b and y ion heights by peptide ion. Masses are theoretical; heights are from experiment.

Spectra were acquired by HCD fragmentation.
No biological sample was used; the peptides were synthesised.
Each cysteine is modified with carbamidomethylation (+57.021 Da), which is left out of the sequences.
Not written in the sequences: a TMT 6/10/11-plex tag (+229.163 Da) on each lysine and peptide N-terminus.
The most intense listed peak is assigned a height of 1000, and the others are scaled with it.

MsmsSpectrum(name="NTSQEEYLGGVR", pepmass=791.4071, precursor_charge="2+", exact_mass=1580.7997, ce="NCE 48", mz=np.array([175.119, 344.213, 789.394, 918.437, 532.293, 660.351, 445.261, 388.230, 664.378, 331.209, 793.420, 501.314, 274.187, 922.463, 1081.500]), intensity=np.array([1000, 740, 480, 440, 430, 410, 310, 260, 250, 150, 150, 110, 90, 60, 60]), ann=["y1", "b1", "b5", "b6", "b3", "b4", "b2", "y4", "y6", "y3", "y7", "y5", "y2", "y8", "b7"])

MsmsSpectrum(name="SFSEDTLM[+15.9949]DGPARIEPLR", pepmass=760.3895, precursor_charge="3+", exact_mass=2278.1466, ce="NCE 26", mz=np.array([504.801, 385.256, 175.119, 742.898, 795.372, 1271.566]), intensity=np.array([1000, 188, 125, 125, 125, 62]), ann=["y9²⁺", "y3", "y1", "y13²⁺", "b5", "b9"])

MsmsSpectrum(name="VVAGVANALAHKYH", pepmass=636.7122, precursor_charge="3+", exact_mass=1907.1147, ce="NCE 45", mz=np.array([556.366, 156.077, 655.434, 726.471, 329.239, 428.307, 499.344, 840.514, 676.398, 911.551, 319.140, 884.494, 407.232, 813.457, 1024.635, 338.703, 997.578, 1095.672, 442.751]), intensity=np.array([1000, 680, 680, 460, 400, 310, 300, 280, 200, 130, 110, 70, 60, 60, 50, 30, 30, 30, 20]), ann=["b4", "y1", "b5", "b6", "b1", "b2", "b3", "b7", "y3", "b8", "y2", "y5", "y4²⁺", "y4", "b9", "y3²⁺", "y6", "b10", "y5²⁺"])

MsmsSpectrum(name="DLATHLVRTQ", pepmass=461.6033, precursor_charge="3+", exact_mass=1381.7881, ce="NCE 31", mz=np.array([616.378, 503.294, 630.366, 384.216, 377.222, 529.318, 458.281, 753.437, 345.197, 440.758, 404.225, 147.076, 427.746, 519.806, 767.425, 248.124, 490.292, 568.343, 854.484, 463.264, 618.867]), intensity=np.array([1000, 780, 750, 530, 480, 390, 200, 150, 130, 120, 90, 80, 70, 50, 50, 30, 30, 30, 30, 20, 20]), ann=["y5", "y4", "b4", "b5²⁺", "y6²⁺", "b3", "b2", "y6", "b1", "b6²⁺", "y3", "y1", "y7²⁺", "y9²⁺", "b5", "y2", "b7²⁺", "b8²⁺", "y7", "y8²⁺", "b9²⁺"])

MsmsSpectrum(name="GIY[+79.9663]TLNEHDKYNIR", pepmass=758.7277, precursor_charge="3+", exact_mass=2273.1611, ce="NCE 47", mz=np.array([175.119, 287.192, 400.276, 643.305, 744.353, 288.203, 461.787, 922.567, 971.480, 565.309, 402.246, 857.437, 1100.523, 1037.594, 1174.653, 587.830, 652.351, 1417.739]), intensity=np.array([1000, 860, 690, 380, 290, 250, 210, 200, 170, 160, 140, 110, 60, 50, 50, 40, 40, 40]), ann=["y1", "b1", "b2", "b3", "b4", "y2", "y5²⁺", "y5", "b6", "y4", "y3", "b5", "b7", "y6", "y7", "y7²⁺", "y8²⁺", "y9"])

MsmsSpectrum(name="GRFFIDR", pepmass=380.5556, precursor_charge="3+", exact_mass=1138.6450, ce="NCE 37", mz=np.array([175.119, 403.230, 550.298, 290.146, 222.150, 697.367, 369.218, 483.274, 287.192, 295.684, 425.760, 737.430]), intensity=np.array([1000, 480, 370, 290, 280, 200, 160, 150, 100, 70, 40, 30]), ann=["y1", "y3", "y4", "y2", "b2²⁺", "y5", "b4²⁺", "b6²⁺", "b1", "b3²⁺", "b5²⁺", "b4"])